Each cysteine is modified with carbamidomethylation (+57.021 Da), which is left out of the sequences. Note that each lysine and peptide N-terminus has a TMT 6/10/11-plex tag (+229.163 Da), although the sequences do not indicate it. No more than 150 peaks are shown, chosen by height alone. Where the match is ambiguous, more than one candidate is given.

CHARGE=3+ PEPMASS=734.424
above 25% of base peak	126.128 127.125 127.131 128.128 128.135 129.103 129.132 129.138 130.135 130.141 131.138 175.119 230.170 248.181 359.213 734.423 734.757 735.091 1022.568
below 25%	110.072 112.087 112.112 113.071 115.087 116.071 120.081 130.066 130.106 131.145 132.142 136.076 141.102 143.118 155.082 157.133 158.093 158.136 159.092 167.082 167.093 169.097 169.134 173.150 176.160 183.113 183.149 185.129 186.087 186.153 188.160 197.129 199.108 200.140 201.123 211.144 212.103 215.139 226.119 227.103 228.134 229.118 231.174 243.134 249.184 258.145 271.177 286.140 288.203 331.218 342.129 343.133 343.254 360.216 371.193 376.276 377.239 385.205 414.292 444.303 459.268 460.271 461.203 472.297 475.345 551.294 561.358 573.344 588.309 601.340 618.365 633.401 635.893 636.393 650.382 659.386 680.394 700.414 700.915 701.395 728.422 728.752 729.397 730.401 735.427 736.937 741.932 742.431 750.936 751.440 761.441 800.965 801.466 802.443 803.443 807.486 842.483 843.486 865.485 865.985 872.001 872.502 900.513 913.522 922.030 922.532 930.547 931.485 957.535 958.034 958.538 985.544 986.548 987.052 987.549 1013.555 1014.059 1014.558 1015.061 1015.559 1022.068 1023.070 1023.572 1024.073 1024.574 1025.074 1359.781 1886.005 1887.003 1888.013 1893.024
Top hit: EIEQIAKETLEGNLR
Conf.: confident
PTMs: only the fixed ones
Molecular formula: C90[13C]8H167N23[15N]2O31
Intensity explained: 70%
Backbone bonds with an ion: 14 of 14
Measured neutral mass: 2200.250 Da
Fragment assignments:
y1+: 175.119
y2+: 288.203
y4+: 459.268
y5+: 588.309
y6+: 701.395
y7+: 802.443
y8+: 931.485
y10+: 1359.781
y10++: 680.394
y11++: 736.937
y12++: 800.965
y13++: 865.485
y14++: 922.030
b1+: 359.213
b2+: 472.297
b3+: 601.340
b4+: 729.397
b5+: 842.483
b6+: 913.522
b7++: 635.893
b8++: 700.414
b9++: 750.936
b10++: 807.486
b11++: 872.001
b12++: 900.513
b13++: 957.535
y1-NH3+: 158.093
y2-NH3+: 271.177
b9-H2O++: 741.932
a1+: 331.218
a2+: 444.303
a3+: 573.344
precursor-H2O+++: 728.422
precursor+++: 734.423
int IA-CO: 157.133
int IA: 185.129
int TL-H2O: 197.129
int NL-CO: 200.140
int TL: 215.139
int NL: 228.134
int IE: 243.134
int IEQ: 371.193
imm R-NH3: 112.087
cleaved tag: 230.170
tag reporter: 126.128
tag reporter: 127.125
tag reporter: 127.131
tag reporter: 128.128
tag reporter: 128.135
tag reporter: 129.132
tag reporter: 129.138
tag reporter: 130.135
tag reporter: 130.141
tag reporter: 131.138
tag reporter: 131.145
tag reporter isotope: 132.142
cleaved tag isotope: 231.174
b1+ isotope: 360.216
y4+ isotope: 460.271
b7++ isotope: 636.393
b8++ isotope: 700.915
precursor-H2O+++ isotope: 728.752
b4+ isotope: 730.401
precursor+++ isotope: 734.757
precursor+++ 2nd isotope: 735.091
precursor+++ 3rd isotope: 735.427
b9-H2O++ isotope: 742.431
b9++ isotope: 751.440
y12++ isotope: 801.466
y7+ isotope: 803.443
b5+ isotope: 843.486
y13++ isotope: 865.985
b11++ isotope: 872.502
y14++ isotope: 922.532
b13++ isotope: 958.034
b13++ 2nd isotope: 958.538

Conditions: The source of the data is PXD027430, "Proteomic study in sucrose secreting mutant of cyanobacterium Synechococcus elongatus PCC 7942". Species of origin: Synechococcus elongatus PCC 7942 = FACHB-805. Sample conditions: strain: PCC 7942. enzyme=trypsin. Acquisition was done on Q Exactive HF.